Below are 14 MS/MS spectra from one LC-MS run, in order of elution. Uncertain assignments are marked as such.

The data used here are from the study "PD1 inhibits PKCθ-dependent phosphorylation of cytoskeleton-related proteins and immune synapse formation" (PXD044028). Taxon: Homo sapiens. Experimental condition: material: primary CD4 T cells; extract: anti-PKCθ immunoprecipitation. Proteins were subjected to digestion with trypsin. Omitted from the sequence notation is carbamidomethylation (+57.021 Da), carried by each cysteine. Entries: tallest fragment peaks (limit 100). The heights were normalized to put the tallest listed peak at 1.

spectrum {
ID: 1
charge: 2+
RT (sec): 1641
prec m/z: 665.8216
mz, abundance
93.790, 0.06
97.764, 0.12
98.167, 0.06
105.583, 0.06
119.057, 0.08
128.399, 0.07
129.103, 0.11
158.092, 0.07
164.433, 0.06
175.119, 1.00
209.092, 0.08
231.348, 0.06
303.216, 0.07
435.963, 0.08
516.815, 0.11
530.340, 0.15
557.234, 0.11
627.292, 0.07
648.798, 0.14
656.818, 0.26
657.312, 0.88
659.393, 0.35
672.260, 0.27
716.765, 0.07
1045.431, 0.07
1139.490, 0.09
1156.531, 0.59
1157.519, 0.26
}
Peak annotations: nothing assigned
Peptide call: unassigned

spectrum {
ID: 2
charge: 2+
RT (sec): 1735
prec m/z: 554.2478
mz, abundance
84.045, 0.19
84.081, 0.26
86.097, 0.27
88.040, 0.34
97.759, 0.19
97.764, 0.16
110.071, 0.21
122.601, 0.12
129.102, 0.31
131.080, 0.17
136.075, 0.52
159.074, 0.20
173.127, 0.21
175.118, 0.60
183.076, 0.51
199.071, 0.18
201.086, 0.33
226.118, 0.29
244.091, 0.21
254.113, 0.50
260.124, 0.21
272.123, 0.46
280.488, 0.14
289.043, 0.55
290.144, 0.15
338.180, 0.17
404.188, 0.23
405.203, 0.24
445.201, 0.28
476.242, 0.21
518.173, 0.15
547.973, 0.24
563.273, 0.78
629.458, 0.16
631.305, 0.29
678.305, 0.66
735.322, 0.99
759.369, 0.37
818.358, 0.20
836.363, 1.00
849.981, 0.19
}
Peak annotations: nothing assigned
Peptide call: no peptide assigned

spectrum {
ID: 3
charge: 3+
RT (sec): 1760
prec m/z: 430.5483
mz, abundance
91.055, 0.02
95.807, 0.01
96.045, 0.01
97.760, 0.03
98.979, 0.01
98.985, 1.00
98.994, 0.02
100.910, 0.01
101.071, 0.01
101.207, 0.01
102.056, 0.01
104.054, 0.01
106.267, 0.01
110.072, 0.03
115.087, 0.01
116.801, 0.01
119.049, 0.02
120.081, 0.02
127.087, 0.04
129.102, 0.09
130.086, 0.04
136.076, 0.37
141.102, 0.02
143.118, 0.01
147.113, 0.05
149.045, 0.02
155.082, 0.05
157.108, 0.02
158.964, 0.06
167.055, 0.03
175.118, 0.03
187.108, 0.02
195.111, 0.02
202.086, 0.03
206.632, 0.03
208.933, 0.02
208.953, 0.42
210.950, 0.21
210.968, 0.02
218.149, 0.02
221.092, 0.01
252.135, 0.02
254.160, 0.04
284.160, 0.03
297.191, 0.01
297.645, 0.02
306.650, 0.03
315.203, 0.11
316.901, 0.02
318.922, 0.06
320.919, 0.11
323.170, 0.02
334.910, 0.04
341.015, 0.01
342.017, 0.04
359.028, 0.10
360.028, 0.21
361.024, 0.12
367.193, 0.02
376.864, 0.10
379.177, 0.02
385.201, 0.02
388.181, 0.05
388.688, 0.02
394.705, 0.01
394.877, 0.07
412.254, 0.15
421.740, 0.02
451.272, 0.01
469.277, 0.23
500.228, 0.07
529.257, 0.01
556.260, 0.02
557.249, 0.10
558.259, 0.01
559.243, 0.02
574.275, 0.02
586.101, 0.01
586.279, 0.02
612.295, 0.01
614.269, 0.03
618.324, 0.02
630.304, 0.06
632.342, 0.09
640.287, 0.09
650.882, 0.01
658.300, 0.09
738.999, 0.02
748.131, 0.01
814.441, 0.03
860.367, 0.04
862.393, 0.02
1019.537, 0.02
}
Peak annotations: 104.054 imm M, 129.102 y1-H2O, 130.086 y1-NH3, 136.076 imm Y, 147.113 y1, 206.632 y4²⁺, 218.149 y2, 252.135 int GPP, 254.160 b2, 297.191 y3-H2O, 315.203 y3, 323.170 int GPPA, 367.193 y7²⁺, 385.201 b3, 412.254 y4, 469.277 y5, 500.228 b4, 529.257 a5, 557.249 b5, 558.259 y11-H2O²⁺, 630.304 a6, 632.342 y6, 640.287 b6-H2O, 658.300 b6, 860.367 b8-H2O
Peptide call: RPMDGTYGPPAK
Certainty: 0.99

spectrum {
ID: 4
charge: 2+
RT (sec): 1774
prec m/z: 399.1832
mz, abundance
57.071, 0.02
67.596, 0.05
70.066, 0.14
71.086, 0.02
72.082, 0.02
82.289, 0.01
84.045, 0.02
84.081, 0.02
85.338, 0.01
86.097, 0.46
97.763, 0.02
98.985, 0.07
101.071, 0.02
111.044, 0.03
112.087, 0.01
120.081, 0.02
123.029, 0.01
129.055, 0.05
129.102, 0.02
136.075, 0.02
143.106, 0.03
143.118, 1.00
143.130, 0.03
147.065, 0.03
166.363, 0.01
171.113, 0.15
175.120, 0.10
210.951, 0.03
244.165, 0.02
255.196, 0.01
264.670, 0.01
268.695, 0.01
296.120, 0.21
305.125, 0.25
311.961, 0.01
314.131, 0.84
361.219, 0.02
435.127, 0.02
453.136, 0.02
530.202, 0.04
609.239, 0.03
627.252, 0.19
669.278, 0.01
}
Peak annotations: nothing assigned
Peptide call: no reliable match

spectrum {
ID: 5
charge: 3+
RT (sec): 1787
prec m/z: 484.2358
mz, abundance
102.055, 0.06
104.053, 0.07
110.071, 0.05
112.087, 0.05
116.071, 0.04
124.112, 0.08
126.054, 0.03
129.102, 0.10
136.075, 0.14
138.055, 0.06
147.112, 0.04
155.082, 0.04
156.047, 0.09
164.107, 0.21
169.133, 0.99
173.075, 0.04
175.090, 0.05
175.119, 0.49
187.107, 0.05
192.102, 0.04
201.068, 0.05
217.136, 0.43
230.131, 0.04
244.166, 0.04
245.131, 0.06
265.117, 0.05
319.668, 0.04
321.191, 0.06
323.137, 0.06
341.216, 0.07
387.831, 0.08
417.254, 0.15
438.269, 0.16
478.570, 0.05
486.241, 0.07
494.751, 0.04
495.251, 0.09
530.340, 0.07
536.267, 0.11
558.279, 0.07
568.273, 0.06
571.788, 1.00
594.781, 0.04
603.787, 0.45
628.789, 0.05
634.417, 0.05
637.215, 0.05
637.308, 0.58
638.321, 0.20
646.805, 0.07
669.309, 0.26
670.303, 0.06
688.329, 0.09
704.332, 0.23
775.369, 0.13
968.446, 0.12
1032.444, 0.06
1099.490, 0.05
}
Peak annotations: nothing assigned
Peptide call: not identified

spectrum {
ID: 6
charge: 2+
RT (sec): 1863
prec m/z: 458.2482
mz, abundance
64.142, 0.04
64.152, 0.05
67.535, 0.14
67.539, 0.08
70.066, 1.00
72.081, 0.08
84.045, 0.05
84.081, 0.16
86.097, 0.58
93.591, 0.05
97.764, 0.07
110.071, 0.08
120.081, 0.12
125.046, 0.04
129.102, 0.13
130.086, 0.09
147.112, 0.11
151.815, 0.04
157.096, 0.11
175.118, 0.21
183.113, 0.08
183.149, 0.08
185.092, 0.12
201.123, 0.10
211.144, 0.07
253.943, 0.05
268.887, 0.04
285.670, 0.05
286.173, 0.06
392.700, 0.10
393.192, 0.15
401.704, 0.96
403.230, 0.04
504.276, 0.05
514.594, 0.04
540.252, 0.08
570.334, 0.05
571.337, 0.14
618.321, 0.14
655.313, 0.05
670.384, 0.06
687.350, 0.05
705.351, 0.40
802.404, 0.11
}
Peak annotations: 70.066 imm P, 86.097 imm L/I, 157.096 int PS-CO, 175.118 y1, 183.149 a2, 185.092 int PS, 211.144 b2, 392.700 y7-H2O²⁺, 393.192 y7-NH3²⁺, 401.704 y7²⁺, 403.230 y3, 504.276 y4, 618.321 y5, 705.351 y6, 802.404 y7
Peptide call: LPSNTLDR
Certainty: 0.95

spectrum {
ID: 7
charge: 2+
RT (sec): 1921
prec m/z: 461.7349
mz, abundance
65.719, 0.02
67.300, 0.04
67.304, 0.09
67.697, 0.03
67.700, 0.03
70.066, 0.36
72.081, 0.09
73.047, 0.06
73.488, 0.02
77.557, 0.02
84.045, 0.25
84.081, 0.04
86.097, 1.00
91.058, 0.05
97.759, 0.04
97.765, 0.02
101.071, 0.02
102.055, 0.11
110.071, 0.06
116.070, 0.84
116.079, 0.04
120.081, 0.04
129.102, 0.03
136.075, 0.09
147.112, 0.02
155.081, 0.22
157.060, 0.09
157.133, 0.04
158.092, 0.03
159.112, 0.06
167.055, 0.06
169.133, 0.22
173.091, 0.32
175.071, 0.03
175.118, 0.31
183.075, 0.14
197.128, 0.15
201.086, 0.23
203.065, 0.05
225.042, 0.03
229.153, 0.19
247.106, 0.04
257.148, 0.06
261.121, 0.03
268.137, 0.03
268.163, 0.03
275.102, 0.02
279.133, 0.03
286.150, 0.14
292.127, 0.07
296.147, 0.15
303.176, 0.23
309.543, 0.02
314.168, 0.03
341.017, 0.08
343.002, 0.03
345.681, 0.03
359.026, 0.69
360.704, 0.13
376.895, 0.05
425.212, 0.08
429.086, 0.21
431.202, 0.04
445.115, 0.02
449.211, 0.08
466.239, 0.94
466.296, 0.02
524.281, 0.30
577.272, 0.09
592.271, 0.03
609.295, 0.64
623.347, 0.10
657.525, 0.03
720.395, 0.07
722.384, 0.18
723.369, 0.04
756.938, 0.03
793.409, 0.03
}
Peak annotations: 70.066 imm P, 72.081 imm V, 136.075 imm Y, 158.092 y1-NH3, 175.071 a2, 175.118 y1, 203.065 b2, 360.704 y6²⁺, 425.212 y3, 524.281 y4, 623.347 y5, 720.395 y6
Peptide call: SDPVVSYR
Certainty: 0.75

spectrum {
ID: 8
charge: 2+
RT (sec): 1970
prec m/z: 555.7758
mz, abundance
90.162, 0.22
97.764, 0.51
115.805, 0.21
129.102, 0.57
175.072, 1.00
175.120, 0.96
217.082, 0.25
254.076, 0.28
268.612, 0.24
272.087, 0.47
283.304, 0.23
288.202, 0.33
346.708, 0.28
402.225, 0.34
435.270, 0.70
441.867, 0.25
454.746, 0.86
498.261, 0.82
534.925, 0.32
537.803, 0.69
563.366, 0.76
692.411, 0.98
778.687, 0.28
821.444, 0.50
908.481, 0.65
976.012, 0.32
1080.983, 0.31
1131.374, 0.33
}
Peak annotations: nothing assigned
Peptide call: not identified

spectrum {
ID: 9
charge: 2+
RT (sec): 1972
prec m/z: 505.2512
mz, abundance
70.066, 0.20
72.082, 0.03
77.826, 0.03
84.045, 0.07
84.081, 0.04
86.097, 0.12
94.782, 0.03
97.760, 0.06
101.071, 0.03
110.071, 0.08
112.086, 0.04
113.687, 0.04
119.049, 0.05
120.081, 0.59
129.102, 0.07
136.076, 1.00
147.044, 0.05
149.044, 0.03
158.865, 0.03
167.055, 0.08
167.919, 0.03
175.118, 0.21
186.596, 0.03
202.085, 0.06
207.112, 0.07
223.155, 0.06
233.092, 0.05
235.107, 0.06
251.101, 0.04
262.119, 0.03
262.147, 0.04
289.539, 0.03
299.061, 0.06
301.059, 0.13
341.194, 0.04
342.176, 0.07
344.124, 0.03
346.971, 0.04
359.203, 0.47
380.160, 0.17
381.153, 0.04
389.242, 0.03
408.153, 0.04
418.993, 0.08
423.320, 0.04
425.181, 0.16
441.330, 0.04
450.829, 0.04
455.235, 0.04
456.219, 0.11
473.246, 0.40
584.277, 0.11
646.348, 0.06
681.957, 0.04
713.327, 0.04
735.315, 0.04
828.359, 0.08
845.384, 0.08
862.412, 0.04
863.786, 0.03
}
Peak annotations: 84.045 imm E-H2O, 86.097 imm L/I, 112.086 imm R-NH3, 120.081 imm F, 175.118 y1, 207.112 a2, 235.107 b2, 646.348 y6, 845.384 y8-NH3, 862.412 y8
Peptide call: FSEGEATLR
Certainty: 0.35

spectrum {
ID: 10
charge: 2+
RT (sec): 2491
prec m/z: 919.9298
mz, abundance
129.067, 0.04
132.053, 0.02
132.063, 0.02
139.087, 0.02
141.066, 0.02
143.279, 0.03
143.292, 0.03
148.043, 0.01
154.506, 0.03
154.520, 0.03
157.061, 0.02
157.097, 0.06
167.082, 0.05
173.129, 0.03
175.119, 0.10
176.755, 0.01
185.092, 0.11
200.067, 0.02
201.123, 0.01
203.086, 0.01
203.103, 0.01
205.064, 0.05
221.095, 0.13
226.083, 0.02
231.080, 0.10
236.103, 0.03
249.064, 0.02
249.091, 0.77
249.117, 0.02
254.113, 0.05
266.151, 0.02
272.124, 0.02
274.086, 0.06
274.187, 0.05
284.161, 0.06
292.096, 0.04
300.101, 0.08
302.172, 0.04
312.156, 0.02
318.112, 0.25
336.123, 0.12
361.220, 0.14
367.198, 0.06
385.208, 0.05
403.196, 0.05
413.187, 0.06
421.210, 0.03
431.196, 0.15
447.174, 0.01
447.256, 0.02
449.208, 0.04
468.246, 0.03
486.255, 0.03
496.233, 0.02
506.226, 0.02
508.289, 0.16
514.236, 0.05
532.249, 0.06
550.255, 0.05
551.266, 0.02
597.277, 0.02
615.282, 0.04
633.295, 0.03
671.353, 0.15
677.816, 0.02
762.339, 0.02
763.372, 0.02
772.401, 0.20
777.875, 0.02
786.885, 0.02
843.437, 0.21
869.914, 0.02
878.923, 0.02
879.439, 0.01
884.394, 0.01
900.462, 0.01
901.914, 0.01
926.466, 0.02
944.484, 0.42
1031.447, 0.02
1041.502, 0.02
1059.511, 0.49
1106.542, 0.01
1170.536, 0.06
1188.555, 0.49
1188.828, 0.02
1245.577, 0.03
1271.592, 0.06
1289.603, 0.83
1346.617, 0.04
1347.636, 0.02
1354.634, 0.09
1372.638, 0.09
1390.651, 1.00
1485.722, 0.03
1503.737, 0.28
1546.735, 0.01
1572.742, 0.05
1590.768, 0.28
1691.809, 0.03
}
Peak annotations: nothing assigned
Peptide call: no peptide assigned

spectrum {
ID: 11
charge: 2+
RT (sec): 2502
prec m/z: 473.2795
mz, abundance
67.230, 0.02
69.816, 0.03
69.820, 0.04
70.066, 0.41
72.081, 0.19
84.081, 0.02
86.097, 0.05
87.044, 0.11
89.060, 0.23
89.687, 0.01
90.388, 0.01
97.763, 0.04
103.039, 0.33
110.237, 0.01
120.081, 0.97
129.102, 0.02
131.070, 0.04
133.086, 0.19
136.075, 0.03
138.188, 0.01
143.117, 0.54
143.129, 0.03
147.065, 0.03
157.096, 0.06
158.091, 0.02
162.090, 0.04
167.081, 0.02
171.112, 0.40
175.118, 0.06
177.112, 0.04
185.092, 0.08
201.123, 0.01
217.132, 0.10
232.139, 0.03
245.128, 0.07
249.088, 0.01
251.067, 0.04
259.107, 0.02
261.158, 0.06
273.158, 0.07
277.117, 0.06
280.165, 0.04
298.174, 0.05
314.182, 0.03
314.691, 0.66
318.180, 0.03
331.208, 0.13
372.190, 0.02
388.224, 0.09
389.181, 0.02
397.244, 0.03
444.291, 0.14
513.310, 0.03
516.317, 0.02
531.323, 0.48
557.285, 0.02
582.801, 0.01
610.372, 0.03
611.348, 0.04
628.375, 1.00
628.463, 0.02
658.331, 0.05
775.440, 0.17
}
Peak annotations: nothing assigned
Peptide call: unknown

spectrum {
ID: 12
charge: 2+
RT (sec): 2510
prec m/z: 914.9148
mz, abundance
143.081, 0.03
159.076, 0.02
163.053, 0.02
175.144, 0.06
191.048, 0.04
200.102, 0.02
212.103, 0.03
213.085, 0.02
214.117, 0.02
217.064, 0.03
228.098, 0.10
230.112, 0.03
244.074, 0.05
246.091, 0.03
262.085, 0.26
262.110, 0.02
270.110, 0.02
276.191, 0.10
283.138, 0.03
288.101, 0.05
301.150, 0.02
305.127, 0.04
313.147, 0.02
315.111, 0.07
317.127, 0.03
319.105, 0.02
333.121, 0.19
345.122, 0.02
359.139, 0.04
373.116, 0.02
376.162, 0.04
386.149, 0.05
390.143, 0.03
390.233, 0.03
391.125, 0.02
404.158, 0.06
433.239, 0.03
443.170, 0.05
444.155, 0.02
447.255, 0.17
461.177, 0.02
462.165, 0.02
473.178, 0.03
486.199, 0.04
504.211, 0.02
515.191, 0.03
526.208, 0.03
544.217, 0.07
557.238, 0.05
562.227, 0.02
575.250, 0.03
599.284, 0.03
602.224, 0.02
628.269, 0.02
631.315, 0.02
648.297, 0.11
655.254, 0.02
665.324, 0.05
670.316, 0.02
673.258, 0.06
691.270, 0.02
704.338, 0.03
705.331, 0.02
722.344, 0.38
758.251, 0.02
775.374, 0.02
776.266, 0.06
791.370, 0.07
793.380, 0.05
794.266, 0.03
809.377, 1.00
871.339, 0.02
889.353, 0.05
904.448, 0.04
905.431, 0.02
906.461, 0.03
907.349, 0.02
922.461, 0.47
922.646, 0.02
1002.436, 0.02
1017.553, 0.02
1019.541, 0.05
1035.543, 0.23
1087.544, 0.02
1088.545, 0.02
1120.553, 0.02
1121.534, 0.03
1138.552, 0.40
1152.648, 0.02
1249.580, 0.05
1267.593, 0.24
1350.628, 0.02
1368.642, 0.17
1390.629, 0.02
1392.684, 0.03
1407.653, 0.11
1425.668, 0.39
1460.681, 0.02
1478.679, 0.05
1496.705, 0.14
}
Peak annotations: nothing assigned
Peptide call: none found

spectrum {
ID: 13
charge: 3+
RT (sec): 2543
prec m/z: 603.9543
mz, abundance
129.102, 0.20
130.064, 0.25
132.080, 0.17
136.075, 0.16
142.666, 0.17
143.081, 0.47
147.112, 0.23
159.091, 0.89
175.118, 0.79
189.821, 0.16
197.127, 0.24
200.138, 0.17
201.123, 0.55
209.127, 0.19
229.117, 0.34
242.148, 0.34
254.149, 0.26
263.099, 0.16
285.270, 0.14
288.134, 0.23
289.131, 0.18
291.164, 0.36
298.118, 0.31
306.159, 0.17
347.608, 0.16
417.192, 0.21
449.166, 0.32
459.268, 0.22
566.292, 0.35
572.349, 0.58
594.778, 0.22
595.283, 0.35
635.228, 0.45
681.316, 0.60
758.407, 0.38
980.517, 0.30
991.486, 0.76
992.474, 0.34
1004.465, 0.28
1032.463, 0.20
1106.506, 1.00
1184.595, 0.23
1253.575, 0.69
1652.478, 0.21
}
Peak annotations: nothing assigned
Peptide call: none found

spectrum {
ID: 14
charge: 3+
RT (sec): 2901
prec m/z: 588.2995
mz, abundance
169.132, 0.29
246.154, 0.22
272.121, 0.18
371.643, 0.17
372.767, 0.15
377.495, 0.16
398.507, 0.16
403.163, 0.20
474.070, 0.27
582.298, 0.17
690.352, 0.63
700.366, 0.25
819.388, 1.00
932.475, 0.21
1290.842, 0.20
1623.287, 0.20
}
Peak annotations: 246.154 y2, 272.121 int AEA, 403.163 int MAEA, 582.298 precursor-H2O³⁺, 690.352 y6, 700.366 b7, 819.388 y7, 932.475 y8
Peptide call: LMAEALAMIESTQQAR
Certainty: 0.90